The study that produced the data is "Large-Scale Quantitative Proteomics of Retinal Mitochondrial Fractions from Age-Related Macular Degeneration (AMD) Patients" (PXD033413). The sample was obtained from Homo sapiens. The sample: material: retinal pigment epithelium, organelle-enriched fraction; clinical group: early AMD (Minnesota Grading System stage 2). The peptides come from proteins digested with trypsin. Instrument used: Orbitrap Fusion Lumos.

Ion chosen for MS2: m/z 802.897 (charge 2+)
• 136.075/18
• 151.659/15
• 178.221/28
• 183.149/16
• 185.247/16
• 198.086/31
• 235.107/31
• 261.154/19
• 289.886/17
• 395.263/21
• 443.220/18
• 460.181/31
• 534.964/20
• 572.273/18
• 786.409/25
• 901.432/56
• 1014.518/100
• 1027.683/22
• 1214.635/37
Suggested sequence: DFQSILDTLGGPGER (0.90)
Modified residues: none
Monoisotopic mass: 1603.7842 Da
Matched intensity: 55%
Bonds covered: 5 of 14
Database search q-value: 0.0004
Source protein: UPF0415 protein C7orf25 (C7orf25, Q9BPX7)
Position in protein: 310-324
Measured neutral mass: 1603.779 Da
Fragment assignments:
• 136.075/18 "unknown"
• 151.659/15 "unknown"
• 178.221/28 "unknown"
• 183.149/16 "unknown"
• 185.247/16 "unknown"
• 198.086/31 "unknown"
• 235.107/31 "a2"
• 261.154/19 "unknown"
• 289.886/17 "unknown"
• 395.263/21 "unknown"
• 443.220/18 "unknown"
• 460.181/31 "b4-H2O"
• 534.964/20 "unknown"
• 572.273/18 "y6"
• 786.409/25 "y8"
• 901.432/56 "y9"
• 1014.518/100 "y10"
• 1027.683/22 "unknown"
• 1214.635/37 "y12"